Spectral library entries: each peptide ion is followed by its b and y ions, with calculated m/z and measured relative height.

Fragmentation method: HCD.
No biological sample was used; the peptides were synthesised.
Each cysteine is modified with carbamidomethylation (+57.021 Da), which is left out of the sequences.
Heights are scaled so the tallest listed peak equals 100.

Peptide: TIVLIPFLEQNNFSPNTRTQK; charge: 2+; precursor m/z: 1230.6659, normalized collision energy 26
215.139:15 <b2+>
314.207:55 <b3+>
427.292:100 <b4+>
540.376:25 <b5+>
633.368:3 <y5+>
637.428:2 <b6+>
844.464:19 <y7+>
931.496:10 <y8+>
960.982:39 <y16++>
1017.524:6 <y17++>
1074.066:6 <y18++>
1078.564:2 <y9+>
1123.600:3 <y19++>
1192.607:4 <y10+>
1306.650:4 <y11+>
1434.708:7 <y12+>
1563.751:7 <y13+>
1823.903:2 <y15+>
1920.956:32 <y16+>

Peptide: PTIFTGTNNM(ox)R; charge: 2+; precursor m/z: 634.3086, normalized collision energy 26
175.119:4 <y1+>
199.108:100 <b2+>
312.192:63 <b3+>
322.154:3 <y2+>
405.182:4 <y7++>
436.197:6 <y3+>
459.260:28 <b4+>
478.716:10 <y8++>
535.258:9 <y9++>
550.240:9 <y4+>
560.308:13 <b5+>
585.782:4 <y10++>
651.288:12 <y5+>
708.309:58 <y6+>
718.377:1 <b7+>
809.357:65 <y7+>
956.425:73 <y8+>
1069.510:34 <y9+>
1170.557:13 <y10+>

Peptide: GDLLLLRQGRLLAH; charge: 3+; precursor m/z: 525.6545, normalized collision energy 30
156.077:63 <y1+>
173.056:6 <b2+>
227.114:5 <y2+>
286.140:23 <b3+>
399.224:5 <b4+>
475.786:4 <y8++>
512.308:2 <b5+>
532.328:20 <y9++>
561.841:4 <b10++>
588.870:54 <y10++>
618.383:1 <b11++>
645.412:75 <y11++>
666.405:4 <y6+>
674.925:16 <b12++>
701.954:37 <y12++>
710.443:100 <b13++>
794.463:2 <y7+>

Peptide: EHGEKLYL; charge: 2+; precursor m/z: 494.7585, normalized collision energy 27
132.102:48 <y1+>
267.109:100 <b2+>
295.165:87 <y2+>
324.130:5 <b3+>
347.680:6 <b6++>
408.249:4 <y3+>
429.211:55 <b7++>
430.237:95 <y7++>
453.173:10 <b4+>
536.344:12 <y4+>
581.268:17 <b5+>
665.387:6 <y5+>
694.352:41 <b6+>
722.408:95 <y6+>
857.415:20 <b7+>
859.467:2 <y7+>

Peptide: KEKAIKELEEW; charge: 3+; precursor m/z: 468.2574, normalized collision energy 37
205.097:100 <y1+>
258.145:26 <b2+>
349.732:4 <b6++>
386.240:16 <b3+>
414.253:13 <b7++>
457.277:16 <b4+>
470.795:9 <b8++>
535.316:12 <b9++>
570.361:37 <b5+>
698.456:9 <b6+>
827.499:13 <b7+>
940.583:3 <b8+>
1069.625:4 <b9+>